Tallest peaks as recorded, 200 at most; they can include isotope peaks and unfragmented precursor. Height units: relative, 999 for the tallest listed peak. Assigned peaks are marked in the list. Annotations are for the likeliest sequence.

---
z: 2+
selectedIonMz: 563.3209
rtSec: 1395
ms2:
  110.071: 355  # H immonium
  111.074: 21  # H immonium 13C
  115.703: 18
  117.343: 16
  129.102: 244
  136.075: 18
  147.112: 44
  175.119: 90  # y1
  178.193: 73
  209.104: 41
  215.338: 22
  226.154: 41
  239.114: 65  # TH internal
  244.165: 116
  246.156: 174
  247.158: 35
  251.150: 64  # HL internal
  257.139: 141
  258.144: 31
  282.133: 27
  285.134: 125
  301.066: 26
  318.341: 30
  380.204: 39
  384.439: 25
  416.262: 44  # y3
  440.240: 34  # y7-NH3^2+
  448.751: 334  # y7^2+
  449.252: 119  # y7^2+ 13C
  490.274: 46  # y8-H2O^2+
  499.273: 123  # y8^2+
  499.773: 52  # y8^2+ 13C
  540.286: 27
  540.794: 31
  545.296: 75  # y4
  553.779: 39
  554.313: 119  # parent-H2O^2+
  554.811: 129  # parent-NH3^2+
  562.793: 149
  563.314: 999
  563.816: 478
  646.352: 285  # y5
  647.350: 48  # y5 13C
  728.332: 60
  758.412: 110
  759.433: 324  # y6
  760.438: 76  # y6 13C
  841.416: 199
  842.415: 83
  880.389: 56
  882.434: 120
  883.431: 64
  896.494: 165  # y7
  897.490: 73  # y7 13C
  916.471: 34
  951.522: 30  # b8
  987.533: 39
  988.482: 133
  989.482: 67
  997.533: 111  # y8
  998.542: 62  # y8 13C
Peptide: KTHLTELQR (99%)
Chemical formula: C48H84N16O15
Mass error: -2.6 ppm
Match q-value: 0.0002
Source protein: 2-oxoglutarate dehydrogenase complex component E1 (OGDH, Q02218)
Location: 1000-1008
Protein's organism: Homo sapiens
Residues whose order the peaks leave open: L7-Q8

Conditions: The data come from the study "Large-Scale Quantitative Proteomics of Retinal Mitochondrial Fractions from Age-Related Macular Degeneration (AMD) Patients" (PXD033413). Species sampled: Homo sapiens. The sample: material: retinal pigment epithelium, organelle-enriched fraction; clinical group: no AMD (Minnesota Grading System stage 1). Proteins were proteolysed with trypsin. Which instrument? Orbitrap Fusion Lumos.